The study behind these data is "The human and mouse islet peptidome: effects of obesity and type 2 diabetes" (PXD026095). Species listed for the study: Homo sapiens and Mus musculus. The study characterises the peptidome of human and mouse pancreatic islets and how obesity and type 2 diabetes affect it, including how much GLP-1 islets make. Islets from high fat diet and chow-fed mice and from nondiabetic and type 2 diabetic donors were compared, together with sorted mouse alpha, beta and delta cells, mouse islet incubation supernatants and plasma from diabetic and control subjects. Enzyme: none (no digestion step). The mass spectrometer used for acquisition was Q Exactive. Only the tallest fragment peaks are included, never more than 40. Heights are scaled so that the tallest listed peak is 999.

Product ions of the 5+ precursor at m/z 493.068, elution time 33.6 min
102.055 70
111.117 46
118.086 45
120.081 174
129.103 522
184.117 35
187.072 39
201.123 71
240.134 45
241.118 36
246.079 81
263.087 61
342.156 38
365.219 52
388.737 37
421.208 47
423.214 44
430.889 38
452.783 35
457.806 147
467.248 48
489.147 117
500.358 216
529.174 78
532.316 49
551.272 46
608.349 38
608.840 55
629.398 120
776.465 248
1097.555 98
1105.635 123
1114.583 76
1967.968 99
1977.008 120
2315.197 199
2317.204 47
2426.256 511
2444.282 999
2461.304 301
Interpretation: KEVKGEEKGENQNSKFEVRLL
How sure: highly likely
Mods: none; Formula: C106H177N31O36; Cleavages seen: 7 of 20; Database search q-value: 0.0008; From protein: Secretogranin-1 (Chgb, P16014); Protein positions: 66-86
Annotated peaks: y4 500.358; y5 +E 629.398; y6 +F 776.465; y6^2 388.737; y7^2 +K 452.783; y9 +NS 1105.635; y17 1977.008; b10 1114.583; y10-H2O^2 608.349; y10-NH3^2 608.840; y20-H2O 2315.197; b2-H2O 240.134; b2-NH3 241.118; b10-NH3 1097.555; p 2461.304; imm. E 102.055; imm. F 120.081